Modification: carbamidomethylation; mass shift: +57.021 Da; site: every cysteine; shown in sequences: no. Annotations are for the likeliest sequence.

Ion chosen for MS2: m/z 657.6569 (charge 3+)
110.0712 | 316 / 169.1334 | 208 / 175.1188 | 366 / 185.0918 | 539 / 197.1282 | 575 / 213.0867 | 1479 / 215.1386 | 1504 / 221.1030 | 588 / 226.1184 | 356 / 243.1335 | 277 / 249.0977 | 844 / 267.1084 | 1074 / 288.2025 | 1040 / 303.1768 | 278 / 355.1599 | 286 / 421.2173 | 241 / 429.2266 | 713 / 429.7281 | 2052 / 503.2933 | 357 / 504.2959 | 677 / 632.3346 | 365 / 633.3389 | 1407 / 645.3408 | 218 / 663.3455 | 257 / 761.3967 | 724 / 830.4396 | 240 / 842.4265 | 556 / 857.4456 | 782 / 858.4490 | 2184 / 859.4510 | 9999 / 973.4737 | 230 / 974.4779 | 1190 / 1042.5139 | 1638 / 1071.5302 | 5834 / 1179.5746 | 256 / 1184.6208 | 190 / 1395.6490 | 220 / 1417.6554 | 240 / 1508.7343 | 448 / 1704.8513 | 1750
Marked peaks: 175.1188: y1; 288.2025: y2; 830.4396: y7; 1042.5139: y9; 1179.5746: y10; 1395.6490: y12; 1508.7343: y13; 1704.8513: y15; 267.1084: b2; 249.0977: b2-H2O; 110.0712: imm. H
Interpretation: EHPVIESHPDNALEDLR, probability 98%
Modifications: none; Formula: C84H131N25O30; Theoretical neutral mass: 1969.9494 Da; Mass error: -0.3 ppm; Matched intensity: 19%; Cleavages seen: 8 of 16; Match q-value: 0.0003

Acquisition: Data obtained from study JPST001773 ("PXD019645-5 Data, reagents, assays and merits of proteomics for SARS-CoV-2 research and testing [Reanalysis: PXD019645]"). The protease used was trypsin. Mass spectrometer used: Orbitrap Fusion Lumos.